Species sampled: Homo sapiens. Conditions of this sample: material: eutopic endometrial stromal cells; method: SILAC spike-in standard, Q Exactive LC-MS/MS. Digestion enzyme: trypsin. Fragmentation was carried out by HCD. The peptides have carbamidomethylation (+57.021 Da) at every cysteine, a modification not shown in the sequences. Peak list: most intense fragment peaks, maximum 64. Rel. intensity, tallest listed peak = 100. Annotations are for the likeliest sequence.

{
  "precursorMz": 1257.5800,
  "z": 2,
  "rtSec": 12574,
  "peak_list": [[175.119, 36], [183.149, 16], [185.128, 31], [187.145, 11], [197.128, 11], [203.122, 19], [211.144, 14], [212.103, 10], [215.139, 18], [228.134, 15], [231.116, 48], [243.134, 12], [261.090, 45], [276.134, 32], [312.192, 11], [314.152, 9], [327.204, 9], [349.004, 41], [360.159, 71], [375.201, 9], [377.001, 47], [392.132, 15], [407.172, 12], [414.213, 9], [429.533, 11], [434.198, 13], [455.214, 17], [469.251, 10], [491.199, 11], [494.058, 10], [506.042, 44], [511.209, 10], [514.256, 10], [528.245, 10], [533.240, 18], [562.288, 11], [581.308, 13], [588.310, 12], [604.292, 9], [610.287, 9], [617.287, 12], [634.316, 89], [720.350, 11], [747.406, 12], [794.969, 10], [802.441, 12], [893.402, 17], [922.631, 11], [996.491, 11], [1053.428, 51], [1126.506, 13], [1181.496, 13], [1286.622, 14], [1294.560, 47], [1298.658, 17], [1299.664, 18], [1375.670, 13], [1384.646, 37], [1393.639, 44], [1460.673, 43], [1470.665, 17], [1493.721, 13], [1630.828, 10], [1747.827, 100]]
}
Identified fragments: y1 = 175.119 | y4 = 434.198 | y6 = 634.316 | y9 = 893.402 | y10 = 1053.428 | y11 = 1181.496 | y12 = 1294.560 | y13 = 1393.639 | y17 = 1747.827 | b2 = 231.116 | b3 = 360.159 | b4 = 491.199 | y6-NH3 = 617.287 | a2 = 203.122 | internal ME = 261.090 | internal FQ = 276.134 | internal MEM = 392.132 | internal MFQ = 407.172
Hits:
#1 VMEMFQPSAVVLQCGSDSLSGDR via the M+1 peak (good)
Elemental formula: C104H169N29O37S3
Monoisotopic mass: 2512.1396 Da
Intensity explained: 48%
Backbone bonds with an ion: 12 of 22
Source protein: Histone deacetylase 1 (HDAC1, Q13547)
Protein positions: 248-270
Organism: Homo sapiens
Residues the ladder does not order: V1-M2, F5-Q6, P7-V10, G15-D17, S18-L19, S20-D22